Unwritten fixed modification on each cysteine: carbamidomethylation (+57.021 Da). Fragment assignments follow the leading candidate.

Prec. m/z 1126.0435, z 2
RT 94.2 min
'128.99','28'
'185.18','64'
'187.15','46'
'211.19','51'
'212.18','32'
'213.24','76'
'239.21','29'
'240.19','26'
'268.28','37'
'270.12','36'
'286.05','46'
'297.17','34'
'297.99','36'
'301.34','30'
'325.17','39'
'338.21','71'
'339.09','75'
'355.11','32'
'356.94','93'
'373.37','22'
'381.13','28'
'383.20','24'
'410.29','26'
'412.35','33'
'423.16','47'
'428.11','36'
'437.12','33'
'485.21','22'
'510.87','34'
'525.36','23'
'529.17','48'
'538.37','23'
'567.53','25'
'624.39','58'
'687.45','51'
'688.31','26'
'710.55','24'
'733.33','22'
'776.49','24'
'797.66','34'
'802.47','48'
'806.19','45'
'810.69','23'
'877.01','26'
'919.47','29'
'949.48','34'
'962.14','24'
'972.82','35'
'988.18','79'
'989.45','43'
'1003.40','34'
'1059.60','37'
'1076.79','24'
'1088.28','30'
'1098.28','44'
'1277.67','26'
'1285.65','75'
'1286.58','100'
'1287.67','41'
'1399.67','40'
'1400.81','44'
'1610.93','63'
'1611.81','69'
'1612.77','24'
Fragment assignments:
- y2, 338.21
- y4, 687.45
- y5, 802.47
- y7, 1059.60
- y9, 1285.65
- y10, 1399.67
- y18 2+, 1076.79
- b2, 213.24
- b3, 270.12
- b7-H2O, 624.39
- a2, 185.18
- y4 isotope, 688.31
Plausible peptides:
1. VLGSVGEPINPEAWDWYYR (99%)
Modified residues: none
Intensity explained: 23%
Backbone bonds with an ion: 9 of 18
Observed mass: 2250.072 Da
Residues the ladder does not order: S4-I9, P11-E12, A13-W14, W16-Y17, Y18-R19

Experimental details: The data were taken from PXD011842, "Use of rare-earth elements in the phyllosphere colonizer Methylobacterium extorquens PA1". Sampled organism(s): Methylorubrum extorquens PA1. Conditions of this sample: strain: PA1; material: bacterial cells. The peptides come from proteins digested with trypsin. The instrument was Orbitrap Fusion, and the fragmentation method was HCD. Fragment m/z values are accurate only to about 0.5.